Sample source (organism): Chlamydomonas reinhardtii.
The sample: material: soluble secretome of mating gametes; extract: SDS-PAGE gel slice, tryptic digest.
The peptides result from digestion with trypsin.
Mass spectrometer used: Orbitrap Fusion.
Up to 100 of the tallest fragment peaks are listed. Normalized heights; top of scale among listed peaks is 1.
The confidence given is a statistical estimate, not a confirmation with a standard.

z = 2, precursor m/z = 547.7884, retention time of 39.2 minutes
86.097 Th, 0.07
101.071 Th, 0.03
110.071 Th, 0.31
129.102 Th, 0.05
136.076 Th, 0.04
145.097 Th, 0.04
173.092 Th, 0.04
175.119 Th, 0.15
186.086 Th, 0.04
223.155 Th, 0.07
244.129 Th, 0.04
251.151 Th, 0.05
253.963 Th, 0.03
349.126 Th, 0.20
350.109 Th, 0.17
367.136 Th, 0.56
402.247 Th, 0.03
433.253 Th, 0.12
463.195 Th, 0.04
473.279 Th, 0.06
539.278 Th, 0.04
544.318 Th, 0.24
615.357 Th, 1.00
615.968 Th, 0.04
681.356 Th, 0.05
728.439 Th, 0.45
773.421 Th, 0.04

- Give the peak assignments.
  86.097 (imm(L/I)), 110.071 (imm(H)), 175.119 (y1), 186.086 (int. AGG), 223.155 (int. HI-CO), 251.151 (int. HI), 349.126 (b3-H2O), 350.109 (b3-NH3), 367.136 (b3), 402.247 (y4), 433.253 (y9²⁺), 463.195 (b4-NH3), 473.279 (y5), 539.278 (prec-NH3²⁺), 544.318 (y6), 615.357 (y7), 728.439 (y8)

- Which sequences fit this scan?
  1) DNHIAAAGGIR (confident, 99%)